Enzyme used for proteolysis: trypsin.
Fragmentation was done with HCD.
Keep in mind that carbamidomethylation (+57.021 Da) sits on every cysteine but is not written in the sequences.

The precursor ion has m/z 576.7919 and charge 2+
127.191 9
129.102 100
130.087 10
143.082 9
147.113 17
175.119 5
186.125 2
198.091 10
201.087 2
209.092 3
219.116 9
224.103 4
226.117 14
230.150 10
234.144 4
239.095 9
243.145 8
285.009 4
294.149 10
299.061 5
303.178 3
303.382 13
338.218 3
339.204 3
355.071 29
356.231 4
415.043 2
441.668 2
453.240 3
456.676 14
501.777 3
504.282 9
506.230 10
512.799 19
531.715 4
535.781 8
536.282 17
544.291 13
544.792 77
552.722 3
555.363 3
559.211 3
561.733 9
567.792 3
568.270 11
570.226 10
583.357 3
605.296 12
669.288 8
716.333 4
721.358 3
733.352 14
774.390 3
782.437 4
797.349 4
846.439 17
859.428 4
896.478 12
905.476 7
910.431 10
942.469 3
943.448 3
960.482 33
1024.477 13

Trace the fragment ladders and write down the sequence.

The precursor has m/z 576.7919 and charge 2+, which gives a neutral mass of 1151.569 Da.

y ladder, read from the C-terminal end, beginning with water plus a proton (19.018):
y1 147.113: +128.095 = K
y2 294.149: +147.036 = M(+15.99)
y4 570.226: +276.077 = maybe E + M(+15.99); order not shown
y5 669.288: +99.062 = V
y6 797.349: +128.061 = Q
y7 910.431: +113.082 = L/I
y8 1024.477: +114.046 = N
Gap from the last y ion to MH+: 128.10 = K

Reading the b ions from the N-terminus, with a proton (1.007) as the start:
b2 243.145: +242.138 = maybe E + L/I, or K + N; order not shown
b3 356.231: +113.086 = L/I
b5 583.357: +227.126 = maybe A + R, or L/I + N, or Q + V; order not shown
b7 859.428: +276.071 = maybe E + M(+15.99); order not shown
From the last b ion to the whole peptide (MH+, less water): 275.14 = maybe F + Q, or K + M(+15.99); order not shown

What the steps support is KNLQV(276.071 Da)M(+15.99)K; they leave the rest open. I and L are not distinguished.

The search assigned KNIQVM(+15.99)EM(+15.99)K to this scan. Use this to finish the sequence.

M(+15.99)E weighs 276.078, for the gap of 276.071.
The whole peptide comes to 1151.568 Da, against 1151.569 measured.

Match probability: 0.99
Labelled peaks:
y1-H2O 129.102
y1-NH3 130.087
y1 147.113
b2-NH3 226.117
y2-CH4SO 230.150
b2 243.145
y2 294.149
b3-H2O 338.218
b3-NH3 339.204
b3 356.231
y4-CH4SO 506.230
p-CH4SO 2+ 544.792
a5 555.363
p-H2O 2+ 567.792
p-NH3 2+ 568.270
y4 570.226
b5 583.357
y5-CH4SO 605.296
y5 669.288
y6-CH4SO 733.352
y6 797.349
y7-CH4SO 846.439
b7 859.428
y7 910.431
b8-CH4SO 942.469
y8-CH4SO 960.482
y8 1024.477